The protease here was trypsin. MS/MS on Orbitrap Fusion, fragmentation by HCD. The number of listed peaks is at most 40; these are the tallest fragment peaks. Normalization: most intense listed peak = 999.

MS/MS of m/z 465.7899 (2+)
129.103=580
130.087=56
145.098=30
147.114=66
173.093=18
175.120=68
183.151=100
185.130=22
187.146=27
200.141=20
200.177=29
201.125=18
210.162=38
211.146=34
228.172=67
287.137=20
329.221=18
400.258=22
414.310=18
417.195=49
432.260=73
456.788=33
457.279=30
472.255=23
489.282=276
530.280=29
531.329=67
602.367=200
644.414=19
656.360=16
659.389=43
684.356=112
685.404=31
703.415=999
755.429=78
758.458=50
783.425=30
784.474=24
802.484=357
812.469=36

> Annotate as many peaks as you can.
* 175.120 = y1
* 432.260 = y4
* 489.282 = y5
* 602.367 = y6
* 703.415 = y7
* 802.484 = y8
* 228.172 = b2
* 329.221 = b3
* 472.255 = y5-NH3
* 685.404 = y7-H2O
* 784.474 = y8-H2O
* 210.162 = b2-H2O
* 211.146 = b2-NH3
* 200.177 = a2
* 456.788 = precursor-H2O++
* 457.279 = precursor-NH3++
* 201.125 = int VT

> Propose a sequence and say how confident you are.
1. KVTLGGSIR - 99%

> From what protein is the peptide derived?
Putative outer membrane protein (OMP) (KSMBR1_1628, Q1PZX1, Kuenenia stuttgartiensis), residues 116 to 124; number of other genes with the same peptide: 1.

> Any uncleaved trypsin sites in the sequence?
The sequence shows 1: after K1.

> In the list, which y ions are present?
y1, y4, y5, y6, y7 and y8.

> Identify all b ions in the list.
b2 and b3.